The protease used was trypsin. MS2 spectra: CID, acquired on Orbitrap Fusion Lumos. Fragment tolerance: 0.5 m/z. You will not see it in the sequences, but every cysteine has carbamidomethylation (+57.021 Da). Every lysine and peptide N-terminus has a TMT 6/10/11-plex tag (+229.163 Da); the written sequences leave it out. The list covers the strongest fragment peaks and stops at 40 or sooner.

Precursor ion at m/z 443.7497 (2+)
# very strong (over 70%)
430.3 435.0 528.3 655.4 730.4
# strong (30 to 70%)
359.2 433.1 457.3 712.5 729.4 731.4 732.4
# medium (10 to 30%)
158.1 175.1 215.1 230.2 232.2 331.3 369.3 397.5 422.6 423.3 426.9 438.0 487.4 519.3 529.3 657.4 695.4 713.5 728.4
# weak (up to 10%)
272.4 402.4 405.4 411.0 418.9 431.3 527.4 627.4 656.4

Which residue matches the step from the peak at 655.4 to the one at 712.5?
A gap of 57.1 fits glycine (G), residue mass 57.0.

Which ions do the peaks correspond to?
mz,ion
158.1,y1-NH3+
175.1,y1+
215.1,y2-NH3+
232.2,y2+
331.3,a1+
359.2,b1+
402.4,a2+
430.3,b2+
431.3,b2+ M+1
435.0,p-H2O++
457.3,y5+
487.4,b3+
528.3,y6+
529.3,y6+ M+1
655.4,b5+
656.4,b5+ M+1
712.5,b6+
713.5,b6+ M+1

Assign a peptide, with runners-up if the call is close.
EAGAPGR
Est. probability: 85%

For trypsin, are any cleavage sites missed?
The peptide contains none.

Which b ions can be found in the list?
b1, b2, b3, b5 and b6.

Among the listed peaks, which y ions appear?
y1, y2, y5 and y6.